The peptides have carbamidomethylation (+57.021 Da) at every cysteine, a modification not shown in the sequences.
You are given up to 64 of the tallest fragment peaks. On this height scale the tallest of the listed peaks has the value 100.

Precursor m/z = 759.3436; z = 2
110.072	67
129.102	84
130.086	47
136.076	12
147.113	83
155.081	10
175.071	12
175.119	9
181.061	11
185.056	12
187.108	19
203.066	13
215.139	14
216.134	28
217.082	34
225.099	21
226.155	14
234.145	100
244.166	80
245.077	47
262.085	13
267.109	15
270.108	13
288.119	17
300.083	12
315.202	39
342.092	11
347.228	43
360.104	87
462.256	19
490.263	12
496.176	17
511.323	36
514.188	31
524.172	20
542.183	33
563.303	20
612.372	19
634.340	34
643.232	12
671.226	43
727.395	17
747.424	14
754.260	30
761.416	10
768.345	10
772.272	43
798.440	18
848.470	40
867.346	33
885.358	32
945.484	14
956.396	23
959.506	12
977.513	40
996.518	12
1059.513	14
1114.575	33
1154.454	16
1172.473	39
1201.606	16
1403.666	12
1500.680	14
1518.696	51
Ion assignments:
m/z 129.102: y1-H2O
m/z 130.086: y1-NH3
m/z 147.113: y1
m/z 217.082: a2
m/z 226.155: y2-H2O
m/z 244.166: y2
m/z 245.077: b2
m/z 270.108: int(ADT-H2O)
m/z 288.119: int(ADT)
m/z 315.202: y3
m/z 342.092: b3-H2O
m/z 360.104: b3
m/z 511.323: y5
m/z 612.372: y6
m/z 727.395: y7
m/z 798.440: y8
m/z 1059.513: y10
Peptide: DEDVNM[Oxidation]ADTPVAPK - almost certain, 99%
Modifications: oxidation on M6
Molecular formula: C62H100N16O26S
Calculated mass: 1516.6715 Da
Bond coverage: 10 of 13
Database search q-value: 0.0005
Protein: Uncharacterized protein LOC118268895 isoform X1 (LOC118268895, A0A9R0E7H7)
Species: Spodoptera frugiperda
Observed mass: 1516.673 Da
Order not fixed by the main ion series: D1-E2, N5-M6, P10-V11

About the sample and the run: Species listed for the study: Spodoptera frugiperda and Trichoplusia ni. The sample: strain: Sf21; material: cells; extract: tryptic peptides, high pH reversed-phase prefractionated; method: MaxQuant Andromeda peak list, HCD FTMS. Enzymatic digestion was performed using trypsin. The software merged each recognised isotope cluster into one peak at charge 1.